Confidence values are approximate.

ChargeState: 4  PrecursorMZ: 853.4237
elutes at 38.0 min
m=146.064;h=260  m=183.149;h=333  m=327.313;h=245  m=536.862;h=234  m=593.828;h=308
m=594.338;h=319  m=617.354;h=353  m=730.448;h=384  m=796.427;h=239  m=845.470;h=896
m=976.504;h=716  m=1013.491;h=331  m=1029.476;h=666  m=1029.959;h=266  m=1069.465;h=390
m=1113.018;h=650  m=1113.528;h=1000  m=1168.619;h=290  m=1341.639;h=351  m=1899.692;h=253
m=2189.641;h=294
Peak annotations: 617.354: y5; 730.448: y6; 845.470: y7; 976.504: y8; 593.828: y10++; 1069.465: b10; 1113.018: b22++; 1168.619: y10-H2O; 1113.528: b22++ iso1
Best candidate: ITGMTGHQENPGSGFDLKGEPAPIMDIETIVR
ID confidence: 0.60
Lower-ranked matches: anything else, probability 0.40
Measured neutral mass: 3409.666 Da

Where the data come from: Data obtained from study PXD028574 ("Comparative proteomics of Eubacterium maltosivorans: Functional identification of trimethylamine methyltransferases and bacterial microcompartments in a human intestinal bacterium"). Sample species: Eubacterium maltosivorans. Proteins were proteolysed with trypsin. Measured on Orbitrap Exploris 480 (HCD).